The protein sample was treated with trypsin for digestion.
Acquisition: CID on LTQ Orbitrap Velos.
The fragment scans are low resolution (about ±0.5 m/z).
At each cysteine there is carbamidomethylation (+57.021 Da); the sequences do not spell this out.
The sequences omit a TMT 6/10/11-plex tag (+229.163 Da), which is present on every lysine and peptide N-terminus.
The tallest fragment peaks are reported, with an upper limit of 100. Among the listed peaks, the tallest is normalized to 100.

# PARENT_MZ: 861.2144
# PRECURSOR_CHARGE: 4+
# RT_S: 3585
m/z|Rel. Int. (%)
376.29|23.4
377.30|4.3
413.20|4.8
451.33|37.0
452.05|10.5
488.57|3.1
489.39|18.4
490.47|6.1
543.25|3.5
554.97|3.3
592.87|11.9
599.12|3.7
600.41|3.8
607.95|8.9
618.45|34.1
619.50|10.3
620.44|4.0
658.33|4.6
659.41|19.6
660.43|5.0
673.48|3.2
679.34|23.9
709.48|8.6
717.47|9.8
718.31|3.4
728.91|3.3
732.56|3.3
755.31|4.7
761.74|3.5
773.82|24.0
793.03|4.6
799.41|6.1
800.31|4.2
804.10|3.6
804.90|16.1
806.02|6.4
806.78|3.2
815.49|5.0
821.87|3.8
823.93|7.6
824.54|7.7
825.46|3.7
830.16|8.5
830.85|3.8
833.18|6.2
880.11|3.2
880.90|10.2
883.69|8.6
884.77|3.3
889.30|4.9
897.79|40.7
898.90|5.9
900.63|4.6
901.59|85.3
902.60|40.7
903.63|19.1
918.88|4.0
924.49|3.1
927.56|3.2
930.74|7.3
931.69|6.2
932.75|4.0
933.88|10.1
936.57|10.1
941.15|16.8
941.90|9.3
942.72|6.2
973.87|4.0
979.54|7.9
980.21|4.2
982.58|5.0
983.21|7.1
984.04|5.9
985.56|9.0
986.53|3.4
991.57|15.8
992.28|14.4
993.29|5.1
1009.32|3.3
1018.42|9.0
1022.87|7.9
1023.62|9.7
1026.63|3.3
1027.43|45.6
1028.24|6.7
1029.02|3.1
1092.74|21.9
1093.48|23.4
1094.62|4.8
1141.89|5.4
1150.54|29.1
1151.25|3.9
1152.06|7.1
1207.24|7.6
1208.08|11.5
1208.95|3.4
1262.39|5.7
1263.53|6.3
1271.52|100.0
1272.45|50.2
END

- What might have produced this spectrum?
  1. NTTIPTKTTETFSTAMDNQPSVEIK	99%

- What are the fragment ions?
  376.29: y_1, 377.30: y_1 13C, 451.33: y_6^2+, 489.39: y_2, 490.47: y_2 13C, 600.41: y_3-H2O, 607.95: b_7^2+, 618.45: y_3, 619.50: y_3 13C, 659.41: b_4, 660.43: b_4 13C, 717.47: y_4, 718.31: y_4 13C, 773.82: b_10^2+, 897.79: b_12^2+, 901.59: y_6, 902.60: y_6 13C, 941.15: b_13^2+, 991.57: b_14^2+, 1027.43: b_15^2+, 1092.74: b_16^2+, 1150.54: b_17^2+, 1207.24: b_18^2+, 1271.52: b_19^2+

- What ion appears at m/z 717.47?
  The ion observed at m/z 717.47 is y_4. It represents the last 4 residues (VEIK), charge 1+.

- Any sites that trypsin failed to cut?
  Missed sites: 1, after K7.